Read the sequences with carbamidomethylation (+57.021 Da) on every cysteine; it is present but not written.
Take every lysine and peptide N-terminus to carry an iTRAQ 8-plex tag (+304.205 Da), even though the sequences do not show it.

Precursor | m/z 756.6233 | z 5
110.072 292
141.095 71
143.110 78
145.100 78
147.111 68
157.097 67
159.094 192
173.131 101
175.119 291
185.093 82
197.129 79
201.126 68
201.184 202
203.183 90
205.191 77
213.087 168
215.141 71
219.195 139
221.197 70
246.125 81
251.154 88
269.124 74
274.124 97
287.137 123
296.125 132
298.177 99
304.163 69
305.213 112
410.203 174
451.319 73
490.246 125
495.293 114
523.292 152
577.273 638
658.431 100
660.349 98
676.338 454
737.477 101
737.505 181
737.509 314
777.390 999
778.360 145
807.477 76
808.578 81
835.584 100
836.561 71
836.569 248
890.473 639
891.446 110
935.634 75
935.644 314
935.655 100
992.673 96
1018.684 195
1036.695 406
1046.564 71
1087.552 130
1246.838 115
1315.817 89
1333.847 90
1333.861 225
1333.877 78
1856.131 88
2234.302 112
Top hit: KVVTPLSPPTNLHLEANPDTGVLTVSWER
Reliability: confident
Mods: only the fixed ones
Calculated mass: 3778.0879 Da
Error: -2.1 ppm
Intensity explained: 67%
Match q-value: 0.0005
Protein match: Fibronectin (FN1, A0ABI7ZUC0)
Precursor neutral mass: 3778.080 Da
Labelled peaks:
m/z 175.119: y(1)+
m/z 304.163: y(2)+
m/z 490.246: y(3)+
m/z 577.273: y(4)+
m/z 676.338: y(5)+
m/z 777.390: y(6)+
m/z 890.473: y(7)+
m/z 1046.564: y(9)+
m/z 737.509: b(1)+
m/z 836.569: b(2)+
m/z 935.655: b(3)+
m/z 1036.695: b(4)+
m/z 1246.838: b(6)+
m/z 1333.861: b(7)+
m/z 1856.131: b(12)+
m/z 807.477: b(17)+++
m/z 287.137: y(2)-NH3+
m/z 1018.684: b(4)-H2O+
m/z 658.431: b(7)-H2O++
m/z 808.578: a(2)+
m/z 157.097: int GV
m/z 185.093: int SP
m/z 197.129: int LT-H2O
m/z 213.087: int PD
m/z 215.141: int LT
m/z 298.177: int VTP
m/z 410.203: int PPTN
m/z 523.292: int PPTNL
m/z 660.349: int PPTNLH
m/z 110.072: imm. H
m/z 159.094: imm. W
m/z 305.213: tag ion

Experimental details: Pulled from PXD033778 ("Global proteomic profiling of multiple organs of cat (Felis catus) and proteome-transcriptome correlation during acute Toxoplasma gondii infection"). The sample under study is from Felis catus. Conditions of this sample: time: 7 days post-infection. Digestion of the proteins employed trypsin. Instrument used: TripleTOF 5600.